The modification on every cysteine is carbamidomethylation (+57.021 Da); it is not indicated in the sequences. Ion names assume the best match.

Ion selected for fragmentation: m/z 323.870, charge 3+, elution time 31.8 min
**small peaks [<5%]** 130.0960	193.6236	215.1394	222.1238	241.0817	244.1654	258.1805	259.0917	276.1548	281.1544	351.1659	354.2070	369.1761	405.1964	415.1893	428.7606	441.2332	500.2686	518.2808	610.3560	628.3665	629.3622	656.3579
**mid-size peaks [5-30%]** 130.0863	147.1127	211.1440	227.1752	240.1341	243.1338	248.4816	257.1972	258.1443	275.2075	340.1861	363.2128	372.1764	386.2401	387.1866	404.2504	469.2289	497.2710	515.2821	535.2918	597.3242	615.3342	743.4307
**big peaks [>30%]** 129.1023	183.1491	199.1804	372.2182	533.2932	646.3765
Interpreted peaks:
129.1023 y1-H2O+
130.0863 y1-NH3+
147.1127 y1+
183.1491 internal-LP-CO
193.6236 y3-H2O++
199.1804 a2+
211.1440 internal-LP
215.1394 internal-IE-CO
227.1752 b2+
241.0817 internal-EE-H2O
243.1338 internal-IE
248.4816 y6+++
257.1972 y2-H2O+
258.1443 y4-H2O++
258.1805 y2-NH3+
259.0917 internal-EE
275.2075 y2+
340.1861 internal-PIE
363.2128 y6-H2O++
369.1761 internal-EEK-H2O
372.1764 internal-IEE
372.2182 y6++
386.2401 y3-H2O+
387.1866 internal-EEK
404.2504 y3+
428.7606 y7++
469.2289 internal-PIEE
500.2686 internal-IEEK
515.2821 y4-H2O+
533.2932 y4+
597.3242 internal-PIEEK
628.3665 y5-H2O+
646.3765 y5+
743.4307 y6+
Suggested sequence: LLPIEEKK
Chance of being right: 0.99
Modifications: none
Elemental formula: C45H80N10O13
Monoisotopic mass: 968.5906 Da
Intensity explained: 90%
Protein: Ankyrin repeat, SAM and basic leucine zipper domain-containing protein 1 (ASZ1, Q8WWH4)
Position in protein: 40-47
Taxon: Homo sapiens
Observed mass: 968.588 Da
Stretches of unproven order: none

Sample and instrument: Derived from Homo sapiens. Proteins were proteolysed with trypsin. The technique used to fragment the peptides was HCD.